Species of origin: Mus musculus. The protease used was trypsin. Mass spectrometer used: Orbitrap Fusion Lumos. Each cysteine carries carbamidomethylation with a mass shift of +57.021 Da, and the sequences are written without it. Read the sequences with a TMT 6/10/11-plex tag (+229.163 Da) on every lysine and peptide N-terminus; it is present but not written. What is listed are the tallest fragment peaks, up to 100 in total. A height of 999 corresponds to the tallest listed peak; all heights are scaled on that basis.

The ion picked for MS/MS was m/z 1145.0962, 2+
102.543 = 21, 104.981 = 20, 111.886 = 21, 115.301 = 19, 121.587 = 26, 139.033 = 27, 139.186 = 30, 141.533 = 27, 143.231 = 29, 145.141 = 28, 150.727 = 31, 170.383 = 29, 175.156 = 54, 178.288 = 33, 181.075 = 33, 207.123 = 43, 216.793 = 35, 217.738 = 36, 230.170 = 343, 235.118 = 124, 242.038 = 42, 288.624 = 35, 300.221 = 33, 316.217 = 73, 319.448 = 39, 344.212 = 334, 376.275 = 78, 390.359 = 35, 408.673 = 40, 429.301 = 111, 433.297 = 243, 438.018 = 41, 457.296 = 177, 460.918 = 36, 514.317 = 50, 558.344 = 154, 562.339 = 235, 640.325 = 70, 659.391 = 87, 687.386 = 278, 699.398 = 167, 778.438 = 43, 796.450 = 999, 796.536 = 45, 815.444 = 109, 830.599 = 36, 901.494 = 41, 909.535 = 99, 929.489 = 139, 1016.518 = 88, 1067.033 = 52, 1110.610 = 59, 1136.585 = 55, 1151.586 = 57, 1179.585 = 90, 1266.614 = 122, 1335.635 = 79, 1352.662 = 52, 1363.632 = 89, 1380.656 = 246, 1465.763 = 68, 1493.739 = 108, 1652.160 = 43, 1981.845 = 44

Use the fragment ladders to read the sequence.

With a charge of 2+, the precursor at m/z 1145.0962 amounts to 2288.178 Da as a neutral molecule.

y ions in order from the C-terminus, measured from water plus a proton (19.018):
y1 376.275: +357.257 = K(+229.16)
y2 433.297: +57.022 = G
y3 562.339: +129.042 = E
y4 699.398: +137.059 = H
y5 796.450: +97.052 = P
y6 909.535: +113.085 = L/I
y8 1110.610: +201.075 = a gap that fits N + S (order open)
What is left from the last y ion to MH+: 1178.58 = a gap that this step does not resolve

b series (read from the N-terminus; start 1.007, a proton):
b1 344.212: +343.205 = N with the terminal +229.16
b2 457.296: +113.084 = L/I
b3 558.344: +101.048 = T
b4 687.386: +129.042 = E
b5 815.444: +128.058 = Q
b6 929.489: +114.045 = N
b7 1016.518: +87.029 = S
b8 1179.585: +163.067 = Y
b9 1266.614: +87.029 = S
b10 1380.656: +114.042 = N
b11 1493.739: +113.083 = L/I

The spectrum is assigned to NLTEQNSYSNIPHEGK, calculated mass 2288.180 Da. The masses do not tell L from I, so that choice is not read from the ladders.

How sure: secure
Identified fragments:
mz,ion
207.12,internal-PH-CO
230.17,intact tag
235.12,internal-PH
316.22,a1
344.21,b1
376.28,y1
429.30,a2
433.30,y2
457.30,b2
558.34,b3
562.34,y3
659.39,a4
687.39,b4
699.40,y4
778.44,y5-H2O
796.45,y5
815.44,b5
901.49,a6
909.54,y6
929.49,b6
1016.52,b7
1110.61,y8
1136.59,precursor-NH3^2
1151.59,a8
1179.59,b8
1266.61,b9
1352.66,a10
1363.63,b10-NH3
1380.66,b10
1493.74,b11